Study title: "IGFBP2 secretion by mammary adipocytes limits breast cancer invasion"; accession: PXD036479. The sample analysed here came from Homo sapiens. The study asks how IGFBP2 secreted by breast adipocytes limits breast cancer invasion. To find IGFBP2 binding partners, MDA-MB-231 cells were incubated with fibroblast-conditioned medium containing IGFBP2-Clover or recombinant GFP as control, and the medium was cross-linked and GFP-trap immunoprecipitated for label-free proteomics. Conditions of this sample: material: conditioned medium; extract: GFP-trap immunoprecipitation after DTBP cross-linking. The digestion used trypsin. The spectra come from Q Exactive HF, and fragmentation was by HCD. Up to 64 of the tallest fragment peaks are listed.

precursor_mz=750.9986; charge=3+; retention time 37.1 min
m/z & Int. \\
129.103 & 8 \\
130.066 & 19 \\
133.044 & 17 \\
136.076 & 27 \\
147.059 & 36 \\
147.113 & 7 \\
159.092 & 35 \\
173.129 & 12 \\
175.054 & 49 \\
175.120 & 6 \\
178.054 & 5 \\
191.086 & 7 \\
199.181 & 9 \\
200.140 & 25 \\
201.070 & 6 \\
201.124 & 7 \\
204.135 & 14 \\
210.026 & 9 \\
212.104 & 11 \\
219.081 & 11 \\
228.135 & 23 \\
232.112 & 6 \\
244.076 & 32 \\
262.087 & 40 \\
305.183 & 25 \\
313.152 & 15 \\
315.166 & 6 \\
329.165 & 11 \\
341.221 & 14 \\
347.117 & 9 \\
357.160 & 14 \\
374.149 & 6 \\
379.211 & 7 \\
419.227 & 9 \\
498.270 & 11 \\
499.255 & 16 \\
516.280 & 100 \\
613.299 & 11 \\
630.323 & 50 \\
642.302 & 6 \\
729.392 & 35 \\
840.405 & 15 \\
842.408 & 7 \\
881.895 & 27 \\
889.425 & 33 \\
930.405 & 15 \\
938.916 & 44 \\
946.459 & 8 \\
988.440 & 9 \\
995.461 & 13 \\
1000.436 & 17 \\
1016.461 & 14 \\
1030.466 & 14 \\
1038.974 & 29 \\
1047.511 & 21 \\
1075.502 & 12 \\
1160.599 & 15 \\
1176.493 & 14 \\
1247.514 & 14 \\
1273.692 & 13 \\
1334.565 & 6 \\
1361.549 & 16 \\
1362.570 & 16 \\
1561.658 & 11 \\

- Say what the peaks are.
  147.113 y1, 204.135 y2, 305.183 y3, 419.227 y4, 516.280 y5, 630.323 y6, 729.392 y7, 889.425 y8, 1075.502 y9, 881.895 y15^2, 938.916 y16^2, 995.461 y17^2, 1038.974 y18^2, 175.054 b1, 262.087 b2, 1016.461 b9, 1176.493 b10, 1362.570 b11, 129.103 y1-H2O, 498.270 y5-H2O, 499.255 y5-NH3, 613.299 y6-NH3, 930.405 y16-NH3^2, 1030.466 y18-NH3^2, 244.076 b2-H2O, 357.160 b3-H2O, 147.059 a1, 173.129 internal SL-CO, 200.140 internal LN-CO, 201.124 internal SL, 212.104 internal NP, 228.135 internal LN, 313.152 internal PNT, 315.166 internal SLN, 347.117 internal C(cam)W, 374.149 internal C(cam)VN, 133.044 imm(C(cam)), 159.092 imm(W)

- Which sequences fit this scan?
  (carb)-MSLNGQRGEC(cam)WC(cam)VNPNTGK, probability 90%

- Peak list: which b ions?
  b1, b2, b9, b10 and b11.

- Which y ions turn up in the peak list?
  y1, y2, y3, y4, y5, y6, y7, y8, y9, y15, y16, y17 and y18.

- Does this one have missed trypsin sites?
  The chain stayed uncut after R7, which makes 1.